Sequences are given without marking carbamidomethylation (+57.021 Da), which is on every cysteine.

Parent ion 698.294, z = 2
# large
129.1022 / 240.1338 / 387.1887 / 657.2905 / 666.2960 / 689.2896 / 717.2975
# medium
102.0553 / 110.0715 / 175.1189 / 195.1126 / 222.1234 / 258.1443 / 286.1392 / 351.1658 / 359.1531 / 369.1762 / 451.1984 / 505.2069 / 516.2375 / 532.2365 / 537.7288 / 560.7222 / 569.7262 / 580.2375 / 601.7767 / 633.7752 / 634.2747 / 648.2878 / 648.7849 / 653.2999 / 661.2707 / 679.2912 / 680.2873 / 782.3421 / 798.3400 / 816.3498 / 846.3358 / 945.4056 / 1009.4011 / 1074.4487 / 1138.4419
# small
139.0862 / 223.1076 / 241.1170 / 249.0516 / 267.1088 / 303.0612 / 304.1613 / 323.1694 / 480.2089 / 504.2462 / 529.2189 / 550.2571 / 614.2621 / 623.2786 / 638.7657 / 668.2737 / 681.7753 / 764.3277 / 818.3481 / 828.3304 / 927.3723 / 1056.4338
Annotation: 175.1189 -> y1 +R, 304.1613 -> y2 +E, 451.1984 -> y3 +M[Oxidation], 580.2375 -> y4 +E, 717.2975 -> y5 +H, 359.1531 -> y5²⁺, 846.3358 -> y6 +E, 1009.4011 -> y7 +Y, 505.2069 -> y7²⁺, 1138.4419 -> y8 +E, 569.7262 -> y8²⁺, 633.7752 -> y9²⁺ +K, 258.1443 -> b2 +EK, 387.1887 -> b3 +E, 550.2571 -> b4 +Y, 679.2912 -> b5 +E, 816.3498 -> b6 +H, 945.4056 -> b7 +E, 516.2375 -> y4-CH4SO, 653.2999 -> y5-CH4SO, 782.3421 -> y6-CH4SO, 828.3304 -> y6-H2O, 1074.4487 -> y8-CH4SO, 537.7288 -> y8-CH4SO²⁺, 560.7222 -> y8-H2O²⁺, 601.7767 -> y9-CH4SO²⁺, 240.1338 -> b2-H2O, 241.1170 -> b2-NH3, 369.1762 -> b3-H2O, 532.2365 -> b4-H2O, 798.3400 -> b6-H2O, 927.3723 -> b7-H2O, 102.0553 -> a1, 666.2960 -> parent-CH4SO²⁺, 689.2896 -> parent-H2O²⁺, 267.1088 -> internal EH, 110.0715 -> immonium H, 634.2747 -> y9²⁺+i
Call: EKEYEHEM[Oxidation]ER (confidence 90%)
Mods: oxidation on M8 | Theoretical neutral mass: 1394.5772 Da | Share of listed intensity explained: 72% | Organism: Homo sapiens | Residues the ladder does not order: none

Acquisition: Species: Homo sapiens. Sample details: strain: LoVo. The proteins were cleaved with trypsin. Spectra were acquired by HCD fragmentation.